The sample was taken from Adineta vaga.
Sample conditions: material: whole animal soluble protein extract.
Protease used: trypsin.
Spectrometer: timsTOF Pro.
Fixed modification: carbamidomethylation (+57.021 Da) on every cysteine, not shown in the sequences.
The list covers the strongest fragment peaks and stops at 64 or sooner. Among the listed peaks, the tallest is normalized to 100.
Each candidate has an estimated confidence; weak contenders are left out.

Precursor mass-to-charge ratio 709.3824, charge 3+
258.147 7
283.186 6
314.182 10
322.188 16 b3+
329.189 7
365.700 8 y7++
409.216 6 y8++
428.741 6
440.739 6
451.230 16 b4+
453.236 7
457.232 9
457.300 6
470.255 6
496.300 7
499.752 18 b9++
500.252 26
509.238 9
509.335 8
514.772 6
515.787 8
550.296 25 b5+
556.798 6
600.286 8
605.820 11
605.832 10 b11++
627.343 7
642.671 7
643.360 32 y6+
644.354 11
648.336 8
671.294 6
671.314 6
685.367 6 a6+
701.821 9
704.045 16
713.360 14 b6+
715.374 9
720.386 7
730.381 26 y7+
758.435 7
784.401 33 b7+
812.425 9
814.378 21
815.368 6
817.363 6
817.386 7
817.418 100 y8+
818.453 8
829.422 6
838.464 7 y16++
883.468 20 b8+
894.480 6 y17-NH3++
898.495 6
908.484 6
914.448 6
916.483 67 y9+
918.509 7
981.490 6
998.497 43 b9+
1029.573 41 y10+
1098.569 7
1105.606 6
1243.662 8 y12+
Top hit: ALHEVYAVDVLVSSGEGKPR, 0.99
PTMs: none
Error: +4.0 ppm
Cleavages seen: 12 of 19
Peptide ends: one end was not made by the enzyme